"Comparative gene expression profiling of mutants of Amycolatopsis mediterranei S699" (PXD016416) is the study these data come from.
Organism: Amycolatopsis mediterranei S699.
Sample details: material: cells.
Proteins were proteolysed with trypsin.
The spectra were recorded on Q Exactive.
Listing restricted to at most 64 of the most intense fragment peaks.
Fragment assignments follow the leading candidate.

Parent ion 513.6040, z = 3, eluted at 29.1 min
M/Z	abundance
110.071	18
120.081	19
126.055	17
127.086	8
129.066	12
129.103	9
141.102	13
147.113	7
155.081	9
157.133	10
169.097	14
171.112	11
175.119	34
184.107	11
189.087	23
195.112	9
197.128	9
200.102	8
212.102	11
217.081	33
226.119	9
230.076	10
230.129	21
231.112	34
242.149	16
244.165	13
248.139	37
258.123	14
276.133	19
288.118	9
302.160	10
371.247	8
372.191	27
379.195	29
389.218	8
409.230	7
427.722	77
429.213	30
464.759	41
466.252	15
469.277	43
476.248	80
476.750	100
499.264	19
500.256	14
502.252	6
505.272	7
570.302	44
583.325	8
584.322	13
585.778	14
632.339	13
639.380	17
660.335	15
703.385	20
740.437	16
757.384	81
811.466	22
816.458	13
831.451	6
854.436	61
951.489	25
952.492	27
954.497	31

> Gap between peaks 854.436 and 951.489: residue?
The residue matching the gap of 97.053 is proline (P), residue mass 97.053.

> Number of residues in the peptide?
15 residues in total.

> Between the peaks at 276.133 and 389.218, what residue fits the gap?
The match is leucine or isoleucine (L/I): gap 113.085, residue mass 113.084.

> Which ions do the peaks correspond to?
[(757.384, "y7"), (476.248, "y9++"), (427.722, "y8++"), (854.436, "y8"), (570.302, "b6-H2O"), (248.139, "a2"), (175.119, "y1"), (429.213, "b4-NH3"), (379.195, "y7++"), (952.492, "y9 isotope"), (372.191, "b3-NH3"), (951.489, "y9"), (499.264, "b5-H2O"), (120.081, "Imm-F"), (276.133, "b2"), (110.071, "Imm-H"), (242.149, "internal-LGA"), (660.335, "y6"), (466.252, "y4"), (258.123, "b2-H2O"), (169.097, "internal-AP"), (141.102, "internal-AP-CO"), (632.339, "y13++"), (129.066, "internal-GA"), (171.112, "internal-LG"), (302.160, "y5++"), (155.081, "internal-PG"), (195.112, "internal-PP"), (389.218, "b3"), (200.102, "internal-GAA"), (127.086, "internal-PG-CO"), (409.230, "y3")]

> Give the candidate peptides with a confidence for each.
QFLGAAPPPGHGPHR 99%
Further peaks fit a co-eluting peptide: SEATGIPGAPK (2+), giving y1 147.113, b2 217.081, y2 244.165, b3 288.118, y5 469.277, y7 639.380, y9 811.466